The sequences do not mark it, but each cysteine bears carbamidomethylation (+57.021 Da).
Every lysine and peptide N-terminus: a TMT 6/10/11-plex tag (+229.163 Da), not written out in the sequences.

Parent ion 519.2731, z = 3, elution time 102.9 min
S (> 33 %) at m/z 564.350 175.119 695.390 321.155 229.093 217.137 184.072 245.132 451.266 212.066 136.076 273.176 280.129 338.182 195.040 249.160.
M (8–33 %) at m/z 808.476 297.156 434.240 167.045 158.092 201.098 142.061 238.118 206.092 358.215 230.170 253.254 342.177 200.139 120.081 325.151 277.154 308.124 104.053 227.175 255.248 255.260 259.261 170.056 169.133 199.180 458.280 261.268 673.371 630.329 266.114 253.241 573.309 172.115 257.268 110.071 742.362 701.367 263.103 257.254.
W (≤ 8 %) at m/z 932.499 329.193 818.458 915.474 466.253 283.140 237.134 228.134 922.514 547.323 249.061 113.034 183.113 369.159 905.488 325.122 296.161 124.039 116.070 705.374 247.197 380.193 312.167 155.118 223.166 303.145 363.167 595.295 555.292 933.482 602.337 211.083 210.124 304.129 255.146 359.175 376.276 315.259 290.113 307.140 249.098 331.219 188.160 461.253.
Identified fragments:
* 175.119 = y(1) +R
* 329.193 = y(3) +GP
* 466.253 = y(4) +H
* 595.295 = y(5) +E
* 742.362 = y(6) +F
* 458.280 = b(2) +LD
* 573.309 = b(3) +N[Deamidated]
* 630.329 = b(4) +G
* 701.367 = b(5) +A
* 158.092 = y(1)-NH3
* 255.146 = y(2)-NH3
* 312.167 = y(3)-NH3
* 555.292 = b(3)-H2O
* 315.259 = a(1)
* 602.337 = a(4)
* 673.371 = a(5)
* 110.071 = immonium H
* 120.081 = immonium F
* 230.170 = intact tag
Peptide candidates:
- LDN[Deamidated]GAIFEHGPR | probable, 90%
Mods: deamidation on N3
Theoretical neutral mass: 1554.7993 Da
Error: -1.2 ppm
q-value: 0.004
Protein: Protoporphyrinogen oxidase (MGAL_10B002553, A0A8B6GG85)
Precursor neutral mass: 1554.797 Da

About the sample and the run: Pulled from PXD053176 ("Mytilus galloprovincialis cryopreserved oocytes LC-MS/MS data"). This sample is of Mytilus galloprovincialis origin. Experimental condition: material: oocytes; multiplexed conditions: seawater control, DMSO 1.5 M, ethylene glycol 1.5 M, each cryoprotectant with flash freezing or monitored slow freezing; fraction: 3. The protease used was trypsin. What were the spectra measured on? LTQ Orbitrap Elite.